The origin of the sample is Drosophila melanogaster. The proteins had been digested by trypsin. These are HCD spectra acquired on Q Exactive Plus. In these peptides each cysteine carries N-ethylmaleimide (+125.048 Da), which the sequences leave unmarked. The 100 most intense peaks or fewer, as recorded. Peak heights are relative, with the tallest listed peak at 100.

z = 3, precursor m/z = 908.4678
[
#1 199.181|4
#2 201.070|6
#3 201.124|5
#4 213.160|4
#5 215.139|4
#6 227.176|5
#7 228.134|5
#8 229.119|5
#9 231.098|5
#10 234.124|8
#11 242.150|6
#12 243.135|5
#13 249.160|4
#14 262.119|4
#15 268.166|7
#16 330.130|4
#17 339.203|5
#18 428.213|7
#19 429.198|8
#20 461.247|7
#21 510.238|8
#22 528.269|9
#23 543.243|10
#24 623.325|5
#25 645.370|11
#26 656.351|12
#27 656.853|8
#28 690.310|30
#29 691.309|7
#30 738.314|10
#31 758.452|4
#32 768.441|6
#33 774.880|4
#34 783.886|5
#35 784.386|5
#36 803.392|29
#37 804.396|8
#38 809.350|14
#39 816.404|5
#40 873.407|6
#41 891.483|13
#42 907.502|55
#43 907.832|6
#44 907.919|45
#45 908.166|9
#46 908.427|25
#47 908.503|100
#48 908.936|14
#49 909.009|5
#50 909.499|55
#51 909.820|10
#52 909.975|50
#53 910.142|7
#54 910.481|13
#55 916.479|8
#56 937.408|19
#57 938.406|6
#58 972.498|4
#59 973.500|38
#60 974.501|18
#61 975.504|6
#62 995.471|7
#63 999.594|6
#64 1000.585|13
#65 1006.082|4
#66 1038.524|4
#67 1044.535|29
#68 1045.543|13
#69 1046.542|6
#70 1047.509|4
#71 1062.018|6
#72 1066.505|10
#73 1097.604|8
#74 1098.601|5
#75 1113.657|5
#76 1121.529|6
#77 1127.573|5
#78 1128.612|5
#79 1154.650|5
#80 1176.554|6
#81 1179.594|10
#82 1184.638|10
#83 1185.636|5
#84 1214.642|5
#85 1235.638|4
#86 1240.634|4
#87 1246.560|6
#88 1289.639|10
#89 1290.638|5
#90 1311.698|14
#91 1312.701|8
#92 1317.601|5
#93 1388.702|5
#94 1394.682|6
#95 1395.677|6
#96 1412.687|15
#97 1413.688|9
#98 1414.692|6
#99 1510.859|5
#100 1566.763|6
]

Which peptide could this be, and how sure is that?
IGLFSHITLDSCPGLAGLLFDNER[+10.0083], very high, 98%

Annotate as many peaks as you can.
428.213 y3, 543.243 y4, 690.310 y5, 803.392 y6, 916.479 y7, 973.500 y8, 1044.535 y9, 1214.642 y11, 1311.698 y12, 656.351 y12++, 768.441 b7, 1097.604 b10, 1184.638 b11, 1412.687 b12, 1566.763 b14, 783.886 b14++, 1394.682 b12-H2O, 774.880 b14-H2O++, 242.150 int GLA, 268.166 int PGL, 339.203 int PGLA, 656.853 y12++ M+1, 691.309 y5 M+1, 784.386 b14++ M+1, 804.396 y6 M+1, 974.501 y8 M+1, 975.504 y8 M+2, 1045.543 y9 M+1, 1046.542 y9 M+2, 1098.601 b10 M+1, 1185.636 b11 M+1, 1312.701 y12 M+1, 1395.677 b12-H2O M+1, 1413.688 b12 M+1, 1414.692 b12 M+2